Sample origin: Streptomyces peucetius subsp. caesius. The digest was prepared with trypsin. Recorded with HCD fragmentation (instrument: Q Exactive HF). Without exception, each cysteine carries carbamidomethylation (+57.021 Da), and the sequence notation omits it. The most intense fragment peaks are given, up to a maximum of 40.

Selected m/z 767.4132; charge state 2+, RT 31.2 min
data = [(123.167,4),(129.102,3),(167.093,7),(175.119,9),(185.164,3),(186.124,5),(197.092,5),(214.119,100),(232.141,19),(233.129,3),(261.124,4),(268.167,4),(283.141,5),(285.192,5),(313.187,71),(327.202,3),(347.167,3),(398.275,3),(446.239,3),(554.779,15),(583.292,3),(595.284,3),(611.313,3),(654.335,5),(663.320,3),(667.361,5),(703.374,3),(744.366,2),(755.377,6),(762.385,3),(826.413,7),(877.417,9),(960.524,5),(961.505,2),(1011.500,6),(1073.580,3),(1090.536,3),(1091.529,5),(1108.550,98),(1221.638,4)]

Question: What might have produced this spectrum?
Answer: VNVIPGQATAHVDGR (99%)

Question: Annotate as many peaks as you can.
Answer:
m/z 175.119: y1
m/z 186.124: a2
m/z 197.092: b2-NH3
m/z 214.119: b2
m/z 232.141: y2
m/z 268.167: int IPG
m/z 283.141: int PGQ
m/z 285.192: a3
m/z 313.187: b3
m/z 327.202: int NVI
m/z 347.167: y3
m/z 446.239: y4
m/z 554.779: y11++
m/z 583.292: y5
m/z 611.313: y12++
m/z 654.335: y6
m/z 755.377: y7
m/z 826.413: y8
m/z 1011.500: y10
m/z 1090.536: y11-H2O
m/z 1091.529: y11-NH3
m/z 1108.550: y11
m/z 1221.638: y12